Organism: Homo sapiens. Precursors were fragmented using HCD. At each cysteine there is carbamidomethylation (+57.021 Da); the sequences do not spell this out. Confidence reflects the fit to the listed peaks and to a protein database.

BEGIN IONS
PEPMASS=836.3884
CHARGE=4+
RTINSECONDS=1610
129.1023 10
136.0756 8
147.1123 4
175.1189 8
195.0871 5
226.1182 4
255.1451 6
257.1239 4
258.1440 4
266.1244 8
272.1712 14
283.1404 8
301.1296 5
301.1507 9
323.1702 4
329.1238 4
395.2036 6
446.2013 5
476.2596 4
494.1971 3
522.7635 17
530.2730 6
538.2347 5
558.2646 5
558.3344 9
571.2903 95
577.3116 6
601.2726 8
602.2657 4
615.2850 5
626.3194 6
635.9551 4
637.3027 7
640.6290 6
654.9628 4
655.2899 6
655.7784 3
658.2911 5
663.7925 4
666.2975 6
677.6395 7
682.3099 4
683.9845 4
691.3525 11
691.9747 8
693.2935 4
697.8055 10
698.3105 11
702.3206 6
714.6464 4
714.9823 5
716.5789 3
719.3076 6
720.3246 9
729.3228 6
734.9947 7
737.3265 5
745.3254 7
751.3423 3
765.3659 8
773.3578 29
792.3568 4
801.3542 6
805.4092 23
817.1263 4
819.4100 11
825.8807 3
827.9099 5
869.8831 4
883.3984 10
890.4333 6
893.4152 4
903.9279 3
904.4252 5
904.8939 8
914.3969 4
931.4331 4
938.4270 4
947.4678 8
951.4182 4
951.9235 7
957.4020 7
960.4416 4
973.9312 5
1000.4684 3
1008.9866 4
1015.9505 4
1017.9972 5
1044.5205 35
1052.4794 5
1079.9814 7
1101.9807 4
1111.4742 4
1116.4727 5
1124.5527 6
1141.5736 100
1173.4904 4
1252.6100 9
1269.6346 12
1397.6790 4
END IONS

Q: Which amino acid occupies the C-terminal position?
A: The residue is arginine (R).

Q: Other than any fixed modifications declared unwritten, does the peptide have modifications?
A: Yes, carbamylation on the N-terminus.

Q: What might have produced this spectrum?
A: [+43.0058]-VGTYHGSPDQSHQVTGNHQQPPQQNTGFPR, probability 99%

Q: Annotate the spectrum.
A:
ion	m/z
y(10)	1141.5736
y(10)^2	571.2903
y(9)	1044.5205
y(9)^2	522.7635
y(2)	272.1712
y(11)	1269.6346
y(6)	691.3525
y(7)	819.4100
b(3)	301.1507
y(11)-NH3	1252.6100
y(1)	175.1189
b(19)^3	691.9747
b(3)-H2O	283.1404
Y immonium	136.0756
b(17)^2	904.8939
internal HQ	266.1244
y(8)	947.4678
b(5)	601.2726
b(7)	745.3254
b(9)	957.4020
b(13)^2	719.3076
y(10)-NH3	1124.5527
y(2)-NH3	255.1451
y(5)	577.3116
y(11)-H2O^2	626.3194
internal YH	301.1296
b(6)	658.2911
b(4)-H2O	446.2013
y(16)^2 13C	904.4252
internal HG	195.0871
internal QP	226.1182
internal VTG	258.1440
y(4)	476.2596
internal QPP	323.1702
y(18)-NH3^2	1008.9866
internal QQ	257.1239
y(12)	1397.6790
y(26)^3	960.4416
internal PDQSHQ	693.2935
y(16)^2	903.9279

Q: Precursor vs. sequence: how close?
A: The deviation from the calculated m/z of 836.3900 is -2.0 ppm.

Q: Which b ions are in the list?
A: b3, b5, b6, b7, b9, b13, b17 and b19.

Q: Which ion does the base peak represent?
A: At m/z 1141.5736 the ion is y(10), which denotes the last 10 residues (PPQQNTGFPR), charge 1+.